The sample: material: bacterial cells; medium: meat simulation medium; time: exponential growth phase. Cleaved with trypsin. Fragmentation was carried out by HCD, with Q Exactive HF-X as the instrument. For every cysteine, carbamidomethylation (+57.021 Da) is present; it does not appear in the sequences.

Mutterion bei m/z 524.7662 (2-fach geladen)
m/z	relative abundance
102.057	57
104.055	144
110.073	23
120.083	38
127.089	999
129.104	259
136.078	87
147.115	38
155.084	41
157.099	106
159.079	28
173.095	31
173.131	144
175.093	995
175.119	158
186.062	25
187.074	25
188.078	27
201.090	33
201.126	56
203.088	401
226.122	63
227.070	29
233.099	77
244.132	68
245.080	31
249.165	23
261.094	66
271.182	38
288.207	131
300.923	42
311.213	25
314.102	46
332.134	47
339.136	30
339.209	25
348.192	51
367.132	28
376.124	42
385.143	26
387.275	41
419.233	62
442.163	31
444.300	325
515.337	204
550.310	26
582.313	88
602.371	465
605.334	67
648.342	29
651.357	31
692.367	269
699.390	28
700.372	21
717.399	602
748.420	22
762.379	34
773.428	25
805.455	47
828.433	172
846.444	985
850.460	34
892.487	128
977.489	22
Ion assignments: {"175.119": "y1 +R", "288.207": "y2 +L", "387.275": "y3 +V", "444.300": "y4 +G", "515.337": "y5 +A", "602.371": "y6 +S", "717.399": "y7 +N[Deamidated]", "846.444": "y8 +E", "977.489": "y9 +M", "203.088": "b2 +AM", "332.134": "b3 +E", "271.182": "y2-NH3", "699.390": "y7-H2O", "700.372": "y7-NH3", "828.433": "y8-H2O", "175.093": "a2", "129.104": "internal-GV-CO", "157.099": "internal-GV", "159.079": "internal-SA", "227.070": "internal-EN[Deamidated]-H2O", "233.099": "internal-ME-CO", "245.080": "internal-EN[Deamidated]", "261.094": "internal-ME", "376.124": "internal-MEN[Deamidated]", "102.057": "E immonium", "104.055": "M immonium"}
Match: AMEN[Deamidated]SAGVLR [0.99]
Share of listed intensity explained: 65%
Bonds covered: 9 of 9
Protein: L-lactate dehydrogenase (ldh, A0A2X0QQL6)
Location: 298-307
Protein's organism: Brochothrix thermosphacta
Observed mass: 1047.518 Da
Stretches of unproven order: none